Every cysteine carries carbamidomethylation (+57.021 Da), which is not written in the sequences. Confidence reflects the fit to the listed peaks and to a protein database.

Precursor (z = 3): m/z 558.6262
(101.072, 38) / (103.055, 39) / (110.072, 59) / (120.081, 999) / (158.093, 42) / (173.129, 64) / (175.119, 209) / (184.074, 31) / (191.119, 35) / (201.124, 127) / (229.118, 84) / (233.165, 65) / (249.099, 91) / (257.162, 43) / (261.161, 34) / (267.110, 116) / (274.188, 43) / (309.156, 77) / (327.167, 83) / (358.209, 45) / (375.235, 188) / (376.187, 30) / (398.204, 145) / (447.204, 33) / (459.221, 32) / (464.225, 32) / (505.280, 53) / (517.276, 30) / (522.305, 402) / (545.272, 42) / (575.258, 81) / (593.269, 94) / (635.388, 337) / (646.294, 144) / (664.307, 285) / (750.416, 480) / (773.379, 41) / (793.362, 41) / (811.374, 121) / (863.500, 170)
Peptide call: EHPTQAFLDLFTVR [0.99]
Calculated monoisotopic mass: 1672.8573 Da
Share of listed intensity explained: 96%
Bonds covered: 10 of 13
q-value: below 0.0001
Protein match: Multifunctional protein pyr-3 (pyr-3, Q7S8A6)
Location: 1657-1670
Measured neutral mass: 1672.857 Da
Order taken from the database: E1-H2, P3-Q5
Assignments:
ion	m/z
y1	175.119
y2	274.188
y3	375.235
y4	522.305
y5	635.388
y6	750.416
y7	863.500
b2	267.110
b5	593.269
b6	664.307
b7	811.374
y1-NH3	158.093
y2-NH3	257.162
y3-NH3	358.209
y4-NH3	505.280
b2-H2O	249.099
b4-H2O	447.204
b5-H2O	575.258
b6-H2O	646.294
b7-H2O	793.362
int(TV-CO)	173.129
int(TV)	201.124
int(LD)	229.118
int(FL-CO)	233.165
int(FL)	261.161
int(PTQ-H2O)	309.156
int(PTQ)	327.167
int(FLD)	376.187
int(PTQA)	398.204
int(HPTQ)	464.225
int(PTQAF)	545.272
immonium Q	101.072
immonium H	110.072
immonium F	120.081

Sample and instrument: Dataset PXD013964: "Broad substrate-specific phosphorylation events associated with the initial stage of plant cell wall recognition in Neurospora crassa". The sample is from Neurospora crassa. Sample conditions: strain: FGSC 2489; genotype: wild type; medium: Vogel's salts, pre-grown on 2% sucrose; treatment: D-xylose; dose: 2 mM; time: 2 minute. Protease used: trypsin. Spectrometer: Q Exactive.